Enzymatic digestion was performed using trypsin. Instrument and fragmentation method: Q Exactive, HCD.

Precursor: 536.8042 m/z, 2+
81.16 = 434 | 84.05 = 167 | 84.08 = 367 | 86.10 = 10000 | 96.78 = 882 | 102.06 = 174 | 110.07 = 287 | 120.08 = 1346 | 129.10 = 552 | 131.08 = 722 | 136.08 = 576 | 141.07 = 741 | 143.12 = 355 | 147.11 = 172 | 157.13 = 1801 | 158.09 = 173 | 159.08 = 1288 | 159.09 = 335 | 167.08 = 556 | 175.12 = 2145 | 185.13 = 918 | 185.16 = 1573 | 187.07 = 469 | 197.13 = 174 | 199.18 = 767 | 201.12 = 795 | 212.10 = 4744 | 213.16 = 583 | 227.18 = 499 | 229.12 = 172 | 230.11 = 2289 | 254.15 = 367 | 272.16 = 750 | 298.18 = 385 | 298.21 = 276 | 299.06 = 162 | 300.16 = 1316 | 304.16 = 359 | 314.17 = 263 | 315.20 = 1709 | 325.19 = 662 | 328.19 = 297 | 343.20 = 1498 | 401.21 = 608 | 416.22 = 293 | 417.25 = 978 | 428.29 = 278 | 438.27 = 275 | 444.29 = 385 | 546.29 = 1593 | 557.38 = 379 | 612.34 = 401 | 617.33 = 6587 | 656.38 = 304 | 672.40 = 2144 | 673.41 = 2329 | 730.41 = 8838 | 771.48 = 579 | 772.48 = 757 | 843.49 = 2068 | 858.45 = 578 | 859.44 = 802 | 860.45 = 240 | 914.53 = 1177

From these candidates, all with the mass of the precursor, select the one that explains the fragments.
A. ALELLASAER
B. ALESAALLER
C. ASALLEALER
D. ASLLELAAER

Option C, ASALLEALER. Matched b and y ions: 4 for A, 6 for B, 10 for C and 5 for D.

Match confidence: 95%
Explained peaks:
mz,ion
84.05,immonium E-H2O
86.10,immonium L/I
102.06,immonium E
131.08,a2
141.07,b2-H2O
157.13,internal-AL-CO
158.09,y1-NH3
159.08,b2
175.12,y1
185.13,internal-AL
199.18,internal-LL-CO
212.10,b3-H2O
227.18,internal-LL
230.11,b3
254.15,internal-SAL-H2O
272.16,internal-SAL
298.21,internal-ALL
304.16,y2
314.17,internal-LEA
315.20,a4
325.19,b4-H2O
343.20,b4
417.25,y3
438.27,b5-H2O
617.33,y5
730.41,y6
843.49,y7
914.53,y8